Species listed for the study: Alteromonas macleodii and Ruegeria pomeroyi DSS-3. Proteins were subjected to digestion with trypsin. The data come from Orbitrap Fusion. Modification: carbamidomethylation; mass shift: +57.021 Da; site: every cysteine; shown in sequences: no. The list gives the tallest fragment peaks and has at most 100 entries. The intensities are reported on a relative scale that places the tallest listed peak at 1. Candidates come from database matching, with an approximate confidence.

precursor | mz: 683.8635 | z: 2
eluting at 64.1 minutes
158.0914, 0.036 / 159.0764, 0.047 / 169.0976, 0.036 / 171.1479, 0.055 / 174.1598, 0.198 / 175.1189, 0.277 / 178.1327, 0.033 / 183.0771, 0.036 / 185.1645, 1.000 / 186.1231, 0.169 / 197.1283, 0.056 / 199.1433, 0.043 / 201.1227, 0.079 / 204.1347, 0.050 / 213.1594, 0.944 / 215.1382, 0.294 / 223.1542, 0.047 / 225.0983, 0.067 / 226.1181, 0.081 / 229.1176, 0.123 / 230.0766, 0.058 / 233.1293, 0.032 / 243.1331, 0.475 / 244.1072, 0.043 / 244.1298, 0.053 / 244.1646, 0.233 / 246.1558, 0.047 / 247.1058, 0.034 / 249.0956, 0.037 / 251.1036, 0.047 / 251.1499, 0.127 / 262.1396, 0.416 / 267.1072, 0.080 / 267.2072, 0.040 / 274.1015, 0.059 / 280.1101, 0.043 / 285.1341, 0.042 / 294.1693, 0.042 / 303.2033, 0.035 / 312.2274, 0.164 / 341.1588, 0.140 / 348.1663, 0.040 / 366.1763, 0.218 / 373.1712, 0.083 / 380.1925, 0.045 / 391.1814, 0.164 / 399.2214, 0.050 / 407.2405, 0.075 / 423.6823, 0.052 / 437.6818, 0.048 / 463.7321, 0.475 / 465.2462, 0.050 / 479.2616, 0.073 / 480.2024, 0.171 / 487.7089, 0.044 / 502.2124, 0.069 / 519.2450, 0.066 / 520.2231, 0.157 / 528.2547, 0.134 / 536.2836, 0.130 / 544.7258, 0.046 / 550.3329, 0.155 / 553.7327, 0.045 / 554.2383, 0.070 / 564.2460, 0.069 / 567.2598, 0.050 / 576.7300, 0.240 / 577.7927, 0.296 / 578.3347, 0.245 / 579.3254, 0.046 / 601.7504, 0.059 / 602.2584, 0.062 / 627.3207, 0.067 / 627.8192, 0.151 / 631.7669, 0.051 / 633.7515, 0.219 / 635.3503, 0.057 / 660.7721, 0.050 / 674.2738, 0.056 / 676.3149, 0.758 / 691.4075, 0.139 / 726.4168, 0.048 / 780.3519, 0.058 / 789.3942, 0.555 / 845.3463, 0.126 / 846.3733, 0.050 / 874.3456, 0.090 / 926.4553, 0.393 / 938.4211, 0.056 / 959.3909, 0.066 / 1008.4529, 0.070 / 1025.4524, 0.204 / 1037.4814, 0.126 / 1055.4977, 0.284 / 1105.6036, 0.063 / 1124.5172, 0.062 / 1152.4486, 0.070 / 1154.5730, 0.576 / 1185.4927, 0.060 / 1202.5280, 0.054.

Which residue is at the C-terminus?
Lysine, i.e. K.

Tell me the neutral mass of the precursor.
It is 1365.712 Da, since (m/z − 1.00728) × 2 gives that value.

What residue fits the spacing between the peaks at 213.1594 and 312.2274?
Gap 99.0680: valine (V), residue mass 99.0684.

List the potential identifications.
{"IVVEHLGVEEDK": "99%"}

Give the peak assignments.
[(185.1645, "a2"), (213.1594, "b2"), (676.3149, "y6"), (1154.5730, "y10"), (789.3942, "y7"), (463.7321, "y8++"), (262.1396, "y2"), (926.4553, "y8"), (577.7927, "y10++"), (1055.4977, "y9"), (578.3347, "b5"), (366.1763, "internal VEH"), (391.1814, "y3"), (312.2274, "b3"), (520.2231, "y4"), (550.3329, "a5"), (691.4075, "b6"), (528.2547, "y9++"), (251.1499, "internal HL"), (1037.4814, "y9-H2O"), (229.1176, "internal VE"), (373.1712, "y3-H2O"), (267.1072, "internal EH"), (201.1227, "internal VE-CO"), (407.2405, "internal HLGV"), (479.2616, "internal VEHL"), (502.2124, "y4-H2O"), (627.3207, "y11++"), (519.2450, "y9-H2O++"), (602.2584, "y5-NH3"), (171.1479, "internal VV-CO"), (244.1298, "y2-H2O"), (465.2462, "internal VVEH"), (399.2214, "internal LGVE"), (223.1542, "internal HL-CO"), (380.1925, "internal EHL"), (199.1433, "internal VV"), (348.1663, "internal VEH-H2O"), (249.0956, "internal EH-H2O")]
Likely interfering peptide: IEVSGDANDYVGK [z=2] - y2 204.1347, b2 243.1331, y3 303.2033, y9 938.4211, y10 1025.4524, y11 1124.5172